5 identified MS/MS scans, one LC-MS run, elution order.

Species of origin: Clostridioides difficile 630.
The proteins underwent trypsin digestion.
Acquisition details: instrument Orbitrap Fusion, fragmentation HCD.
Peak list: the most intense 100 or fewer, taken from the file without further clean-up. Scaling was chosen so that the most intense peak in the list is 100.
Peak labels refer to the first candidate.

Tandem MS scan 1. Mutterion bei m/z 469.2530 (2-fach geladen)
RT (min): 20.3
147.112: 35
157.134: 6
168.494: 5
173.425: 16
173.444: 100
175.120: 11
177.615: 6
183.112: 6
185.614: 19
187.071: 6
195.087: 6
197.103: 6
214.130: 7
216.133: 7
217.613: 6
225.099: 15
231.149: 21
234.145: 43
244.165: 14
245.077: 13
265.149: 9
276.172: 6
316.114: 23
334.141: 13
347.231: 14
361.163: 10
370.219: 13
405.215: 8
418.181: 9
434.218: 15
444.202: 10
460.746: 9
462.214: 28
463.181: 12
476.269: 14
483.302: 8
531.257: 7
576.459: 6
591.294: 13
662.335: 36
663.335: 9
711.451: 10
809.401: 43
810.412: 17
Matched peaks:
234.15 y2
809.40 y7
662.34 y6
147.11 y1
316.11 int ADE
347.23 y3
476.27 y4
334.14 int FAD
591.29 y5
463.18 int FADE
460.75 precursor-NH3 2+
663.34 y6 iso1
216.13 y2-H2O
276.17 b2
Plausible peptides:
1) KFADELSK (confidence 99%)
Modified residues: none; Elemental formula: C42H68N10O14; Backbone bonds with an ion: 7 of 7; Order not shown by the fragments: none

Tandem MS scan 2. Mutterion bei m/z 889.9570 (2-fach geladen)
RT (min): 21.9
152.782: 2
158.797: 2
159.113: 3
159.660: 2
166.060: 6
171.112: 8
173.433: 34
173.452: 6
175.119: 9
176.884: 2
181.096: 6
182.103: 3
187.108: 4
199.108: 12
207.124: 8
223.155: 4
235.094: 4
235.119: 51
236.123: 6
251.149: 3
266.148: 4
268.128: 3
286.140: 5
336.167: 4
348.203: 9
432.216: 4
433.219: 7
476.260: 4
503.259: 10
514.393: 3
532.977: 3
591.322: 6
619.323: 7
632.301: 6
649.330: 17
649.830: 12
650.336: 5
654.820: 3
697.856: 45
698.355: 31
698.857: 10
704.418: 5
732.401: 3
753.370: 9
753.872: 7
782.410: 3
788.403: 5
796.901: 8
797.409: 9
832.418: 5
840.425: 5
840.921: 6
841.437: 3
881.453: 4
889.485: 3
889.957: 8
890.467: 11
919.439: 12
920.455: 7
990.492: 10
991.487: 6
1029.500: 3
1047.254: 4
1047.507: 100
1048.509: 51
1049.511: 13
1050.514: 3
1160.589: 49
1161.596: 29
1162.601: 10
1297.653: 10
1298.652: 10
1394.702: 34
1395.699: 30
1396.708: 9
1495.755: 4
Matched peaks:
1047.51 y10
235.12 int PH
1048.51 y10 iso1
1160.59 y11
697.86 y13 2+
1394.70 y13
698.36 y13 2+ iso1
1395.70 y13 iso1
1161.60 y11 iso1
649.33 y12 2+
1049.51 y10 iso2
199.11 int PT
919.44 y8
649.83 y12 2+ iso1
1297.65 y12
1162.60 y11 iso2
990.49 y9
503.26 y4
698.86 y13 2+ iso2
1298.65 y12 iso1
797.41 y15 2+ iso1
175.12 y1
348.20 int PHI
1396.71 y13 iso2
207.12 int PH-CO
796.90 y15 2+
171.11 int IG
889.96 precursor 2+
433.22 int PTPH
619.32 b6
991.49 y9 iso1
840.92 y16 2+ iso1
181.10 int PT-H2O
632.30 y5
591.32 a6
236.12 int PH iso1
832.42 y7
650.34 y12 2+ iso2
788.40 y15-NH3 2+
840.43 y16 2+
286.14 int SPT
1495.76 y14
881.45 precursor-NH3 2+
336.17 int TPH
223.16 int HI-CO
266.15 b3-H2O
476.26 int PHIGA
187.11 b2
432.22 y3
1050.51 y10 iso3
1029.50 y10-H2O
251.15 int HI
268.13 int SPT-H2O
732.40 b7
159.11 a2
Plausible peptides:
1) VSPTPHIGASTVEAQER (confidence 99%)
Modified residues: none; Elemental formula: C75H123N23O27; Backbone bonds with an ion: 14 of 16; Order not shown by the fragments: T11-V12, Q15-E16

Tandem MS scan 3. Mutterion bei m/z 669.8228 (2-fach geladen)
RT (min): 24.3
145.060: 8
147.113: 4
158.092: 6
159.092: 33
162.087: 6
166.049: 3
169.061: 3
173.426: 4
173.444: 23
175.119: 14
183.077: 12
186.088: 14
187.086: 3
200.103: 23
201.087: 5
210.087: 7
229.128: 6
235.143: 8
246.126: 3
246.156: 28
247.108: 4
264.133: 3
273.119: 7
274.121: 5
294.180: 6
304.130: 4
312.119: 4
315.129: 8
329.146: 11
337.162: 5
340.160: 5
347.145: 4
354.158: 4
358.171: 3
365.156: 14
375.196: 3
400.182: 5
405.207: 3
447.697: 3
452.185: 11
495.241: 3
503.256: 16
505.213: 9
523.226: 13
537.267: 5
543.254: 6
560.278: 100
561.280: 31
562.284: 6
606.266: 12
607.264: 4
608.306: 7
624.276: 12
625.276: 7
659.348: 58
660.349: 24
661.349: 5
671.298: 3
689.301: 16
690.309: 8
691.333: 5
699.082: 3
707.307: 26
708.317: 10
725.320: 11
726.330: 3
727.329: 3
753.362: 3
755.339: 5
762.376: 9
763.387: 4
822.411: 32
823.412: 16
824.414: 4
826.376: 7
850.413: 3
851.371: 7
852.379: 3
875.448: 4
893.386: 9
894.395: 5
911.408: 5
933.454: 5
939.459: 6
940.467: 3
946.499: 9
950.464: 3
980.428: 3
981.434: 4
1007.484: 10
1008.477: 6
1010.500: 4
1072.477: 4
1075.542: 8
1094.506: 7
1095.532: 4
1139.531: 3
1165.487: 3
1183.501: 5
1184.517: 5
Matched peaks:
200.10 b2
183.08 b2-NH3
329.15 b3
762.38 y7-CH4SO
946.50 y9-CH4SO
1075.54 y10-CH4SO
608.31 y5
826.38 y7
294.18 y2
939.46 y8
537.27 y4
400.18 b4
755.34 y6
312.12 b3-NH3
1010.50 y9
147.11 y1
940.47 y8 iso1
1139.53 y10
Plausible peptides:
1) AQEALAM(ox)ANEFK (confidence 90%)
Modified residues: oxidation on M7; Elemental formula: C57H91N15O20S; Backbone bonds with an ion: 9 of 11; Order not shown by the fragments: A1-Q2, N9-E10

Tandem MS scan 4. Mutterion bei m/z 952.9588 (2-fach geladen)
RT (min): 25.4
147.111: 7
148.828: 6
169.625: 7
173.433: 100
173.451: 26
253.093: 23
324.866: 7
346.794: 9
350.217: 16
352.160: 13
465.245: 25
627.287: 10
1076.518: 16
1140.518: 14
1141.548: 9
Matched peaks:
465.25 b4
1076.52 y10-CH4SO
350.22 b3
1140.52 y10
352.16 int HDV
627.29 y5
147.11 y1
Plausible peptides:
1) VIHDVSNPDTSIEM(ox)FGK (confidence 90%)
Modified residues: oxidation on M14; Elemental formula: C82H129N21O29S; Backbone bonds with an ion: 5 of 16; Order not shown by the fragments: V1-H3, V5-N7, P8-I12, E13-G16

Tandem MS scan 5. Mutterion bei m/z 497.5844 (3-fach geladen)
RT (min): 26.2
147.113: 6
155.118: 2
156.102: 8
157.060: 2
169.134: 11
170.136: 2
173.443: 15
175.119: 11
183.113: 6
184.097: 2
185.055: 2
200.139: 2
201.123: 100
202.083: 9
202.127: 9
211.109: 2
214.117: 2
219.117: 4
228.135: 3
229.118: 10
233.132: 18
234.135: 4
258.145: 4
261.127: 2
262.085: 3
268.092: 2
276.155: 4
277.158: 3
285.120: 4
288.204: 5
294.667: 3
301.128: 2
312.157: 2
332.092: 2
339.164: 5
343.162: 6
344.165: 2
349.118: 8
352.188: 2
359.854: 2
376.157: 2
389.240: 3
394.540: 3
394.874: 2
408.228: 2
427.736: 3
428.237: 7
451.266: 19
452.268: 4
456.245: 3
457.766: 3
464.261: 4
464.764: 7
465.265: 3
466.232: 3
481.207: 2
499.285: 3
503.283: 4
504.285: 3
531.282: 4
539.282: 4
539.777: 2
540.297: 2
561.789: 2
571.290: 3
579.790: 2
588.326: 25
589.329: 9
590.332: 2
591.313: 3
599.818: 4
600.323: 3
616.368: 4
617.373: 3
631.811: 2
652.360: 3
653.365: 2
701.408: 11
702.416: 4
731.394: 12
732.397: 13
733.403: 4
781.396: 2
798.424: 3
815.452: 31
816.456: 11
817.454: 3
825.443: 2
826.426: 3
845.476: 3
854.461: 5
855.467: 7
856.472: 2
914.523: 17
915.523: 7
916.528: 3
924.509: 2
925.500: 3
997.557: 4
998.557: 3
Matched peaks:
201.12 a2
815.45 y6
588.33 y4
451.27 y3
914.52 y7
701.41 y5
816.46 y6 iso1
175.12 y1
229.12 b2
202.08 int SN
202.13 a2 iso1
589.33 y4 iso1
349.12 int SNM(ox)
915.52 y7 iso1
288.20 y2
997.56 y8-CH4SO
452.27 y3 iso1
531.28 y8 2+
599.82 y10-CH4SO 2+
464.26 int VNIH
702.42 y5 iso1
294.67 y4 2+
499.29 y8-CH4SO 2+
916.53 y7 iso2
262.09 int NM(ox)
798.42 y6-NH3
228.14 int NI
457.77 y7 2+
998.56 y8-CH4SO iso1
600.32 y10-CH4SO 2+ iso1
817.45 y6 iso2
200.14 int NI-CO
408.23 y6 2+
590.33 y4 iso2
301.13 int HY
214.12 int VN
579.79 y9-NH3 2+
211.11 b2-H2O
631.81 y10 2+
Plausible peptides:
1) DISNM(ox)VNIHYIR (confidence 99%)
Modified residues: oxidation on M5; Elemental formula: C64H103N19O20S; Backbone bonds with an ion: 9 of 11; Order not shown by the fragments: D1-I2, S3-N4